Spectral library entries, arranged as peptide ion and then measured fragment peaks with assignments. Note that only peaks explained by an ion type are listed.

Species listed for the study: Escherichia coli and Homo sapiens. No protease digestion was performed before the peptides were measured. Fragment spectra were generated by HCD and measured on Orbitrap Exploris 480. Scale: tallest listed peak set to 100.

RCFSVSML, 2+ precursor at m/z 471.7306
120.081 70 F immonium
132.102 56 y1+
263.143 17 y2+
494.218 21 b4+
565.291 26 a5+
593.286 30 b5+
652.324 26 a6+
662.308 72 b6-H2O+
680.319 100 b6+
783.364 63 a7+
811.354 41 b7+
P(correct): 95%

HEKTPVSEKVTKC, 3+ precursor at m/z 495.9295
110.071 100 H immonium
169.133 38 PV-CO internal
197.128 16 PV internal
230.150 24 KT internal
239.114 19 a2+
240.135 20 EK-H2O internal
249.098 11 b2-H2O+
250.123 24 y2+
258.145 8 EK internal
267.109 55 b2+
288.150 19 b5-H2O++
297.156 49 b5++
337.685 19 b6-H2O++
345.177 8 SEK internal
346.690 36 b6++
351.170 17 y3+
359.192 11 EKT internal
395.205 19 b3+
397.709 13 y7++
444.245 35 VSEK internal
450.238 21 y4+
478.241 12 b4-H2O+
489.926 27 precursor-H2O+++
490.256 32 precursor-NH3+++
518.773 18 b9++
559.306 11 b10-H2O++
568.311 19 b10++
578.331 22 y5+
609.823 8 b11-H2O++
610.336 13 y11++
618.832 18 b11++
640.363 8 PVSEKV internal
692.376 17 b6+
707.376 14 y6+
776.396 8 y7-H2O+
777.385 10 y7-NH3+
794.407 97 y7+
893.479 15 y8+
908.450 8 b8+
990.528 28 y9+
P(correct): 99%

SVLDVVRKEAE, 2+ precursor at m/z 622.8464
148.061 6 y1+
159.113 100 a2+
187.108 57 b2+
201.124 4 LD-CO internal
219.097 5 y2+
229.119 5 LD internal
300.192 5 b3+
328.186 3 VLD internal
415.219 10 b4+
415.741 8 y7++
473.253 7 y8++
476.234 4 y4+
496.278 2 b5-H2O+
504.797 2 b9-H2O++
513.801 10 b9++
529.796 46 y9++
549.320 6 b10++
579.329 6 y10++
613.843 4 precursor-H2O++
615.313 2 y5-NH3+
632.336 11 y5+
731.406 27 y6+
769.457 4 b7+
812.464 2 y7-H2O+
830.473 28 y7+
897.554 5 b8+
927.484 3 y8-H2O+
928.482 5 y8-NH3+
945.500 72 y8+
1026.594 4 b9+
1040.579 4 y9-H2O+
1041.563 4 y9-NH3+
1058.585 81 y9+
P(correct): 99%

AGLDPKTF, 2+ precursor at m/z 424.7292
120.081 18 F immonium
129.066 14 b2+
166.086 13 y1+
242.151 10 b3+
246.645 3 y4++
267.134 7 y2+
286.140 9 GLD internal
309.192 4 PKT-H2O internal
327.203 18 PKT internal
341.183 14 DPK internal
357.176 8 b4+
377.219 3 y3-H2O+
395.228 13 y3+
442.229 9 DPKT internal
474.271 20 y4-H2O+
492.282 100 y4+
607.309 20 y5+
683.373 3 b7+
720.398 3 y6+
777.413 13 y7+
P(correct): 99%

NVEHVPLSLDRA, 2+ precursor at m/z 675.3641
110.071 21 H immonium
173.129 3 LS-CO internal
183.150 7 PL-CO internal
186.124 18 a2+
201.123 2 LS internal
209.140 6 HV-CO internal
211.144 3 PL internal
214.119 9 b2+
237.135 8 HV internal
246.157 7 y2+
249.098 3 EH-H2O internal
267.109 10 EH internal
329.182 2 y6-NH3++
343.161 4 b3+
361.187 3 y3+
366.177 9 VEH internal
452.226 7 a4+
463.194 3 b4-NH3+
480.220 27 b4+
504.287 3 y9++
551.295 8 a5+
561.295 3 y5+
562.268 3 b5-NH3+
568.807 2 y10++
579.289 17 b5+
666.361 2 precursor-H2O++
666.849 5 precursor-NH3++
771.437 100 y7+
870.506 19 y8+
1007.566 12 y9+
1136.608 8 y10+
P(correct): 99%